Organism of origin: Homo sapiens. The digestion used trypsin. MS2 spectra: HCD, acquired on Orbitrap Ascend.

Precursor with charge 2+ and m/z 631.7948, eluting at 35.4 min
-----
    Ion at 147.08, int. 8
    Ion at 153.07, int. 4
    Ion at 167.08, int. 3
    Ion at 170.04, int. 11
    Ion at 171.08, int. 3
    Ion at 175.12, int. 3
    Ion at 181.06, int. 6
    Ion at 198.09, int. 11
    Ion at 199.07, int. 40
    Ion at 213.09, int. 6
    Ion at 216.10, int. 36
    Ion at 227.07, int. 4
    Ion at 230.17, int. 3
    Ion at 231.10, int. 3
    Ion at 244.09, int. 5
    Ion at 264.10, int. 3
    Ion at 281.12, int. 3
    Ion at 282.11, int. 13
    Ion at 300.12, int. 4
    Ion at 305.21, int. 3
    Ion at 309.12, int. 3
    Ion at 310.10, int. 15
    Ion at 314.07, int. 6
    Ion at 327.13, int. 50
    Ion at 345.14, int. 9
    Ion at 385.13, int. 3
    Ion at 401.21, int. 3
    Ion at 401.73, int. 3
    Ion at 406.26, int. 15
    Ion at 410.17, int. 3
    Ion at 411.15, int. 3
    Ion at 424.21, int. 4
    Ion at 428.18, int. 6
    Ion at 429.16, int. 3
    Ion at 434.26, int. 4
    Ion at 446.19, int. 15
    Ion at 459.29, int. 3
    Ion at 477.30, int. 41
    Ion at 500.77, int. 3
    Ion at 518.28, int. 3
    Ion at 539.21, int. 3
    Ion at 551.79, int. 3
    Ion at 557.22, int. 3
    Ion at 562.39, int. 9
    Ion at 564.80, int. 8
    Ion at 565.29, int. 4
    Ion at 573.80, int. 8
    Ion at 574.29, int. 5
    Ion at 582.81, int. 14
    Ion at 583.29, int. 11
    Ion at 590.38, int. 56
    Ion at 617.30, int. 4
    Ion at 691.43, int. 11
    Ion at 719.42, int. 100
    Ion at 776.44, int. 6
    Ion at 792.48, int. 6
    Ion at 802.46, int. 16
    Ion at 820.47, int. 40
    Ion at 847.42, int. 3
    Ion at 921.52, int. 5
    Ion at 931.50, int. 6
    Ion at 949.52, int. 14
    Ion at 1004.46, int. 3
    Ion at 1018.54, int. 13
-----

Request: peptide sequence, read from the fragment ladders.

Neutral mass 1261.575 Da (precursor m/z 631.7948, 2+).

b ladder from the N-terminus, baseline proton = 1.007:
b1 406.26: +405.25 = T with the terminal +304.21
b2 477.30: +71.04 = A
b3 590.38: +113.08 = L/I
b4 719.42: +129.04 = E
b5 820.47: +101.05 = T
b6 949.52: +129.05 = E
Last b ion to whole peptide (MH+, less water): 295.05 = a gap, not read here

These singly charged ions give only part of the sequence: (tmtpro)-TALETE<295.05>. Each L may be isoleucine.

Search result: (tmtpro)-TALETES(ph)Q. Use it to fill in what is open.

295.05: S(ph)Q, 295.057 by calculation
The peptide's calculated mass is 1261.576 Da.

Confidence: confident
Fragment assignments: 147.08 [y1] | 213.09 [internal ET-H2O] | 216.10 [y2-H3PO4] | 231.10 [internal ET] | 305.21 [whole tag] | 314.07 [y2] | 345.14 [y3-H3PO4] | 406.26 [b1] | 446.19 [y4-H3PO4] | 459.29 [b2-H2O] | 477.30 [b2] | 562.39 [a3] | 582.81 [precursor-H3PO4++] | 590.38 [b3] | 691.43 [a4] | 719.42 [b4] | 792.48 [a5] | 802.46 [b5-H2O] | 820.47 [b5] | 921.52 [a6] | 931.50 [b6-H2O] | 949.52 [b6] | 1018.54 [b7-H3PO4]